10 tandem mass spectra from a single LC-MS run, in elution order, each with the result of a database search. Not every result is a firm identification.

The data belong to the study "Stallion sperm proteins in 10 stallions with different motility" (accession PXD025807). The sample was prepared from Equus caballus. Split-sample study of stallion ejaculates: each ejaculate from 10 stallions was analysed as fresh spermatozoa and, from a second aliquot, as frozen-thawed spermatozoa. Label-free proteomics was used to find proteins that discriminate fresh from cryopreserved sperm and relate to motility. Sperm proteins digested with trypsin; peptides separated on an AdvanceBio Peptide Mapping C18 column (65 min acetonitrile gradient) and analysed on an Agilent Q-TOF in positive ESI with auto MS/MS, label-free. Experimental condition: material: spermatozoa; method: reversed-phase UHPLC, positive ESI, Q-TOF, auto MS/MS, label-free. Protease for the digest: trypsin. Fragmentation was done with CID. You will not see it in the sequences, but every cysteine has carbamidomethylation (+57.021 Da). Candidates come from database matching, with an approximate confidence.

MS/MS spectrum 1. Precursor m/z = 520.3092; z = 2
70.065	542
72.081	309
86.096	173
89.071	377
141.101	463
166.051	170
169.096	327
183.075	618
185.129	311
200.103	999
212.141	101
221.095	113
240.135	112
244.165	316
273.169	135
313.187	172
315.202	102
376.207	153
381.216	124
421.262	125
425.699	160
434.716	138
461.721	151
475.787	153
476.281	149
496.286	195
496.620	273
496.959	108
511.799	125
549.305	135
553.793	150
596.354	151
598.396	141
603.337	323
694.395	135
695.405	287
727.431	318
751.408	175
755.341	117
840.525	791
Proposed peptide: AQLEGIIAPK
Chance of being right: 0.99
Elemental formula: C47H82N12O14
Calculated monoisotopic mass: 1038.6073 Da
Share of listed intensity explained: 57%
Residues whose order the peaks leave open: A1-Q2, G5-I7, P9-K10
Fragment matches:
- 244.165: y2
- 315.202: y3
- 598.396: y6
- 727.431: y7
- 840.525: y8
- 200.103: b2
- 313.187: b3
- 475.787: y9-H2O^2
- 476.281: y9-NH3^2
- 183.075: b2-NH3
- 511.799: precursor-NH3^2
- 141.101: int. AP-CO
- 169.096: int. AP
- 185.129: int. IA
- 70.065: imm P
- 86.096: imm L/I

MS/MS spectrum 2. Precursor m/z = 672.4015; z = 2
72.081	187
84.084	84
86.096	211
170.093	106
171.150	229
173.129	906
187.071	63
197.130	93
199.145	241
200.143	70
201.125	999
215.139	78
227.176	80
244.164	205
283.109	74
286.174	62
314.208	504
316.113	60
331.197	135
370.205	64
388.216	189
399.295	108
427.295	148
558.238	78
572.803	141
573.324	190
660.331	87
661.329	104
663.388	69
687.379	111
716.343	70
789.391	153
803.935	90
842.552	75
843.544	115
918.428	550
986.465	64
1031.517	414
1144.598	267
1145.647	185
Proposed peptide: VVSTDVDVILRK
Chance of being right: 0.90
Elemental formula: C59H106N16O19
Calculated monoisotopic mass: 1342.7820 Da
Share of listed intensity explained: 20%
Residues whose order the peaks leave open: T4-D5, V6-D7, V8-K12
Fragment matches:
- 842.552: y7
- 1145.647: y10
- 573.324: y10^2
- 199.145: b2
- 286.174: b3
- 716.343: b7
- 171.150: a2
- 663.388: precursor-H2O^2
- 72.081: imm V
- 86.096: imm L/I
Probably mixed in: TVIIEQSWGSPK/2 at m/z 672.86, with y2 244.164, b3 314.208, y3 331.197, y4 388.216, y6 661.329, y7 789.391, y8 918.428, y9 1031.517, y10 1144.598

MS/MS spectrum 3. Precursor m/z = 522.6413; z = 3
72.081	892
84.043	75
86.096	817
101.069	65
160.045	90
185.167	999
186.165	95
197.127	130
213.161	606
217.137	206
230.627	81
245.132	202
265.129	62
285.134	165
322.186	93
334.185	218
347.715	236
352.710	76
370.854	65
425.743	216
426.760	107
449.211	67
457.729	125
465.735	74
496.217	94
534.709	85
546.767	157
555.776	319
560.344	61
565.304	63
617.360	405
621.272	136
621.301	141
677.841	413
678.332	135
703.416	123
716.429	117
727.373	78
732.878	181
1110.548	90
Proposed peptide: VAHLSTLQVGSLNVK
Chance of being right: 0.60
Fragment matches:
- 560.344: y5
- 617.360: y6
- 716.429: y7
- 425.743: b8^2
- 352.710: b7-H2O^2
- 322.186: int. AHL
- 72.081: imm V
- 84.043: imm Q-NH3
- 86.096: imm L/I

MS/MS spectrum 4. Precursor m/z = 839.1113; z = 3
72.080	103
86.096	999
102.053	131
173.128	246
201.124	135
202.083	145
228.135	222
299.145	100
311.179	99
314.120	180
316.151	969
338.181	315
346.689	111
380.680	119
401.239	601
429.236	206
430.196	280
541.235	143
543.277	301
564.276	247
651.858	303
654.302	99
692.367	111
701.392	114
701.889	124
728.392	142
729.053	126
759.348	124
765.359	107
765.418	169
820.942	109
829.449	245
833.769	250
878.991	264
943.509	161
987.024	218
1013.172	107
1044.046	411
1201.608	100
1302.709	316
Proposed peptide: ISDINSEVQQVPLAESLKPEYR
Chance of being right: 0.99
Elemental formula: C110H179N29O38
Calculated monoisotopic mass: 2514.2966 Da
Share of listed intensity explained: 83%
Residues whose order the peaks leave open: P12-L17, P19-E20, Y21-R22
Fragment matches:
- 338.181: y2
- 564.276: y4
- 692.367: y5
- 346.689: y5^2
- 1302.709: y11
- 651.858: y11^2
- 701.392: y12^2
- 765.418: y13^2
- 829.449: y14^2
- 878.991: y15^2
- 943.509: y16^2
- 987.024: y17^2
- 1044.046: y18^2
- 1201.608: y21^2
- 201.124: b2
- 316.151: b3
- 429.236: b4
- 543.277: b5
- 759.348: b7
- 820.942: y14-NH3^2
- 173.128: a2
- 401.239: a4
- 202.083: int. NS
- 228.135: int. IN
- 430.196: int. SDIN
- 72.080: imm V
- 86.096: imm L/I
- 701.889: y12^2 13C

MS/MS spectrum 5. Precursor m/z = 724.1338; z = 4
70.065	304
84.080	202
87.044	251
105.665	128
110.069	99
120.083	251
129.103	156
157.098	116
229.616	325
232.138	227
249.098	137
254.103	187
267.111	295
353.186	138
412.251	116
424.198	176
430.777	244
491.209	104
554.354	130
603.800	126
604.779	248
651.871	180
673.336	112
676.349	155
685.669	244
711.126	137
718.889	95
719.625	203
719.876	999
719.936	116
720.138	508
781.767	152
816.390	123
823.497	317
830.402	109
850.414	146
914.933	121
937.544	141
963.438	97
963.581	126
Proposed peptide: EHGLDKFFQHEALFENKPLAQGPLK
Chance of being right: 0.60
Fragment matches:
- 823.497: y8
- 412.251: y8^2
- 267.111: b2
- 850.414: b14^2
- 914.933: b15^2
- 129.103: y1-H2O
- 249.098: b2-H2O
- 963.438: b16-NH3^2
- 719.625: precursor-H2O^4
- 719.876: precursor-NH3^4
- 70.065: imm P
- 84.080: imm K-NH3
- 110.069: imm H
- 120.083: imm F

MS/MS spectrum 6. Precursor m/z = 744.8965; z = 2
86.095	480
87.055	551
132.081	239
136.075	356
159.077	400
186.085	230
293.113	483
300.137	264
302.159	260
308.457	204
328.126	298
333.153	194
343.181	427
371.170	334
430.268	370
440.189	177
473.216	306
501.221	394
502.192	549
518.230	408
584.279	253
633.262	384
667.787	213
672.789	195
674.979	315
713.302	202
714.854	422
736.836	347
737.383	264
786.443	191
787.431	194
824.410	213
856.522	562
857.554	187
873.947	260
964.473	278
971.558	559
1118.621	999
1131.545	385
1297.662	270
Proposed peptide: ANNAFDPTSVLLAR
Chance of being right: 0.90
Elemental formula: C65H105N19O21
Calculated monoisotopic mass: 1487.7732 Da
Share of listed intensity explained: 38%
Residues whose order the peaks leave open: A1-N2, N3-A4, P7-R14
Fragment matches:
- 856.522: y8
- 971.558: y9
- 1118.621: y10
- 186.085: b2
- 371.170: b4
- 518.230: b5
- 633.262: b6
- 713.302: b7-NH3
- 1297.662: b13-NH3
- 333.153: int. NAF
- 86.095: imm L/I
- 87.055: imm N

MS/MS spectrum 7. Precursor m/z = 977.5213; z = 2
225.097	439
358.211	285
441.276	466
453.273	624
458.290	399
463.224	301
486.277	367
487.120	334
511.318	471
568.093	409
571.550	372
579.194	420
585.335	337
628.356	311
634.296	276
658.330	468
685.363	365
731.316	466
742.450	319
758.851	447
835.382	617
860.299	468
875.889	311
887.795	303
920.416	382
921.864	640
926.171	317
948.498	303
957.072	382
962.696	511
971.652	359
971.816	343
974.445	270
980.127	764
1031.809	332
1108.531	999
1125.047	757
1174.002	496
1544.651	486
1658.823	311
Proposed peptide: MVLAAVGVEHSLLVECAR
Chance of being right: 0.60
Close rivals: AGTGRPCLGAQRVAGNRGR (0.10)
More than one sequence is compatible with the scan.
Fragment matches, assuming the first:
- 634.296: y5
- 486.277: b5
- 585.335: b6

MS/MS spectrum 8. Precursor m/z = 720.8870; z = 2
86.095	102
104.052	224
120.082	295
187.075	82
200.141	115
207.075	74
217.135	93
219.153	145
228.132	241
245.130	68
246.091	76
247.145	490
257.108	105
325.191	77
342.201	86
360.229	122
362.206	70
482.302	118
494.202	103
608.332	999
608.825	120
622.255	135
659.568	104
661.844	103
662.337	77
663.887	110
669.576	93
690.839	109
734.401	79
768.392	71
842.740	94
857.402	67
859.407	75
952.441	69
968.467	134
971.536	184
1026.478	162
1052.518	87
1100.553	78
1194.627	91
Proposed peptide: FVILDTDDYVLK
Chance of being right: 0.90
Elemental formula: C68H105N13O21
Calculated monoisotopic mass: 1439.7548 Da
Share of listed intensity explained: 26%
Residues whose order the peaks leave open: F1-V2, D5-K12
Fragment matches:
- 968.467: y8
- 1194.627: y10
- 247.145: b2
- 360.229: b3
- 219.153: a2
- 342.201: int. ILD
- 86.095: imm L/I
- 120.082: imm F

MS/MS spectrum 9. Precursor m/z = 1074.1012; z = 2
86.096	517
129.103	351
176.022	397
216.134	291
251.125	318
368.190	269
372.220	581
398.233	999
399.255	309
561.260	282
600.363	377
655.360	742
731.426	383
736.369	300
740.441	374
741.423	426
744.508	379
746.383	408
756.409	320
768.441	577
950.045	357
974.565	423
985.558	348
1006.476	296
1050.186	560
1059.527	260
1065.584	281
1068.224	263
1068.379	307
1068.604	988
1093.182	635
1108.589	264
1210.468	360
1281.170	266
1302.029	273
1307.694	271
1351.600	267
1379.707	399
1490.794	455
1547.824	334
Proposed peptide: SKVSVVGTGAVGMACAVSILLK
Chance of being right: 0.60
Fragment matches:
- 974.565: y9
- 1490.794: y15
- 1547.824: y16
- 216.134: b2
- 600.363: b6
- 985.558: b11
- 740.441: b8-H2O
- 741.423: b8-NH3
- 1065.584: precursor-NH3^2
- 86.096: imm L/I

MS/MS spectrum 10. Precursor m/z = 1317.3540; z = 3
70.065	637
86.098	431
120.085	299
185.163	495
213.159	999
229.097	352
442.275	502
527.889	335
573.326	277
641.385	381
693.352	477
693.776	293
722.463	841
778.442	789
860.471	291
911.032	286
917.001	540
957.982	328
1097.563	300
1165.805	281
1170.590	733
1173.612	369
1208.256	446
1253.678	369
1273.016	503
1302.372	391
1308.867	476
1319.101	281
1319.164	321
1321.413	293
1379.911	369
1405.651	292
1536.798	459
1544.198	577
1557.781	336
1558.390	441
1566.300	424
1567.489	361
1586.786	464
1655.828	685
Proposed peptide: VLVETVHPSMLTDALLLLSCLSQLAHDDGKPMFIW
Chance of being right: 0.60
Fragment matches:
- 693.352: y5
- 1557.781: y13
- 1586.786: y28^2
- 213.159: b2
- 641.385: b6
- 778.442: b7
- 860.471: b16^2
- 917.001: b17^2
- 1536.798: b28^2
- 185.163: a2
- 70.065: imm P
- 86.098: imm L/I